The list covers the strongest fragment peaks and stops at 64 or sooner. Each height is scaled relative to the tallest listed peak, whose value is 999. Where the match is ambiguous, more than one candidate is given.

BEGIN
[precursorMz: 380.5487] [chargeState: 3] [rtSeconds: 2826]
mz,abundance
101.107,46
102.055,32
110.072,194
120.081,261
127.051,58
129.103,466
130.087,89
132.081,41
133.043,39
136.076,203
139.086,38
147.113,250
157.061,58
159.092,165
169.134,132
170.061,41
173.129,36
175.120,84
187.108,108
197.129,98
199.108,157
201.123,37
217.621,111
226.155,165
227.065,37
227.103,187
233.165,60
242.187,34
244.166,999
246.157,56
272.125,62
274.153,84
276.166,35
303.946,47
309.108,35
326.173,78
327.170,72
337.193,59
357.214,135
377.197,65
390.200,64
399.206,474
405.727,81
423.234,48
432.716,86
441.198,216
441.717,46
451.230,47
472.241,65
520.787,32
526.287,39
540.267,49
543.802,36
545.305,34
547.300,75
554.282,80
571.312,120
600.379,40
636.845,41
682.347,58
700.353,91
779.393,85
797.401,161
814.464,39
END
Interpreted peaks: 147.113 [y1] | 244.166 [y2] | 600.379 [y5] | 814.464 [y7] | 520.787 [y9^2] | 197.129 [b2] | 326.173 [b3] | 540.267 [b5] | 129.103 [y1-H2O] | 130.087 [y1-NH3] | 226.155 [y2-H2O] | 169.134 [a2] | 357.214 [DIK internal] | 441.198 [PEVD internal] | 472.241 [DIKD internal] | 554.282 [PEVDI internal] | 101.107 [Imm-K] | 102.055 [Imm-E]
Best hit: VPEVDIKDPK
Certainty: firm
Modifications: none
Elemental formula: C51H86N12O17
Cleavages seen: 6 of 9
Source protein: AHNAK nucleoprotein (Ahnak, E9Q616)
Order not shown by the fragments: V4-D5, I6-D8

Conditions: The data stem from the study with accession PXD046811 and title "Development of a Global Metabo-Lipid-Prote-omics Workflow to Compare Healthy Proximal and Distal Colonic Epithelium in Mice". The biological source of the sample is Mus musculus. Sample details: genotype: wild type; health: healthy. Digestion was done with trypsin. The spectra come from Q Exactive HF-X, and fragmentation was by HCD.